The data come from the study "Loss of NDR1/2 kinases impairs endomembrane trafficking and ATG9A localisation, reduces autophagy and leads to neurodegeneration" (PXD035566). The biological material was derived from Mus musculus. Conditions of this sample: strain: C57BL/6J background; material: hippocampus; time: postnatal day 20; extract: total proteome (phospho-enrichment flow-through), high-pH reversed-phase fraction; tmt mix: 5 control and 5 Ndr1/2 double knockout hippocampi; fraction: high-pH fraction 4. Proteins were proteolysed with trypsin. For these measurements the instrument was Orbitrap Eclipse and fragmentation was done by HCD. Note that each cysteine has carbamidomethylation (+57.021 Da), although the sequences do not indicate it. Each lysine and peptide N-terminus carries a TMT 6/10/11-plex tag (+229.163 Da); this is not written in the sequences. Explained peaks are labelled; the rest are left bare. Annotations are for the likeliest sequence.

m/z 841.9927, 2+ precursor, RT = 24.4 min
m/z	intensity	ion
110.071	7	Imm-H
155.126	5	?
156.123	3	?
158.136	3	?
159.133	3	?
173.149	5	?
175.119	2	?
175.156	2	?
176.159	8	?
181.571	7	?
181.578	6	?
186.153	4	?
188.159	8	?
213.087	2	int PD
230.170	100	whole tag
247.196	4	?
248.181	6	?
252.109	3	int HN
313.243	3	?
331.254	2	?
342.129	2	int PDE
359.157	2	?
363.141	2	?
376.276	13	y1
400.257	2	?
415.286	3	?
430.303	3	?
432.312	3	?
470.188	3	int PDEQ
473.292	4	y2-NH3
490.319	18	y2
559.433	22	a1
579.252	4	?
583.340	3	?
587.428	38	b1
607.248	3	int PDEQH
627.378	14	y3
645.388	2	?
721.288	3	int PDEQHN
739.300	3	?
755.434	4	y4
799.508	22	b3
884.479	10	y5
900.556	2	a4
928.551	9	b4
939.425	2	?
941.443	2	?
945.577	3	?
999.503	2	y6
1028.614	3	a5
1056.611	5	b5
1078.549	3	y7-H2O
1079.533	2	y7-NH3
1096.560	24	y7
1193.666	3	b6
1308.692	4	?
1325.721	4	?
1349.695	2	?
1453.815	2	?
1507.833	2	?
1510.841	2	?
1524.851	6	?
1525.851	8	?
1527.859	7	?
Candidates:
- KPDEQHNK	secure, 99%
Modified residues: only the fixed ones; Calculated monoisotopic mass: 1681.9720 Da; Precursor error: -0.7 ppm; Protein match: AKT-interacting protein (Aktip, Q64362); Organism: Mus musculus; Precursor neutral mass: 1681.971 Da; Stretches of unproven order: none